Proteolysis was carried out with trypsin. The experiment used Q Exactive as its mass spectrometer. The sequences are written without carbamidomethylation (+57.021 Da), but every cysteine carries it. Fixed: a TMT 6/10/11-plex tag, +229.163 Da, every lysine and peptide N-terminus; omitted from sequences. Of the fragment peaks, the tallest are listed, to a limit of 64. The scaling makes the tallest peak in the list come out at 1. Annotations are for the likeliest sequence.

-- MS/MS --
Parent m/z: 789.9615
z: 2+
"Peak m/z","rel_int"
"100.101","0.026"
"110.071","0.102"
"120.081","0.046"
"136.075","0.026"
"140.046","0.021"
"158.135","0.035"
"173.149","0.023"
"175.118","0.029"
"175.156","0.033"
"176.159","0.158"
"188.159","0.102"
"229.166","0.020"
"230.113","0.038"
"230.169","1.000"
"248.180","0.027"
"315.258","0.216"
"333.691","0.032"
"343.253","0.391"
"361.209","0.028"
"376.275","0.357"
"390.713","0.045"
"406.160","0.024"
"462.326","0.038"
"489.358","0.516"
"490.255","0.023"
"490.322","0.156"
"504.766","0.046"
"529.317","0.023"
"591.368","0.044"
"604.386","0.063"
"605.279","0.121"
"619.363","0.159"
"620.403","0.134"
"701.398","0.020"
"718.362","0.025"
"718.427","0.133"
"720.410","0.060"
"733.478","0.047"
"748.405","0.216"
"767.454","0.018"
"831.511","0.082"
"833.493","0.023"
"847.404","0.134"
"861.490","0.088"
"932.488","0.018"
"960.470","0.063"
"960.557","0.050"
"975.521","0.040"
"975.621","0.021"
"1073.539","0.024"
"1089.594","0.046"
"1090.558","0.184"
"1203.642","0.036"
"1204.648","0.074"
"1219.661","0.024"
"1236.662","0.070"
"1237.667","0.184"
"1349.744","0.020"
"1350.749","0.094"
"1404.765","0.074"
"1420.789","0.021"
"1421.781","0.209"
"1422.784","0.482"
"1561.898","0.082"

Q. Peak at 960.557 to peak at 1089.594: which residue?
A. The observed gap, 129.037, agrees with the residue mass of glutamate (E), 129.043.

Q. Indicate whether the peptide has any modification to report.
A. No, nothing to report.

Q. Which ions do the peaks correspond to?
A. 376.275 = y1 +K | 489.358 = y2 +L | 604.386 = y3 +D | 718.427 = y4 +N | 831.511 = y5 +I | 960.557 = y6 +E | 1089.594 = y7 +E | 1236.662 = y8 +F | 343.253 = b1 +L | 490.322 = b2 +F | 619.363 = b3 +E | 748.405 = b4 +E | 861.490 = b5 +I | 1090.558 = b7 +ND | 1203.642 = b8 +L | 701.398 = y4-NH3 | 1073.539 = b7-NH3 | 315.258 = a1 | 462.326 = a2 | 591.368 = a3 | 720.410 = a4 | 833.493 = a5 | 406.160 = FEE internal | 120.081 = imm F | 230.169 = intact tag

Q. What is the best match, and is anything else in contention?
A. LFEEINDLK 0.99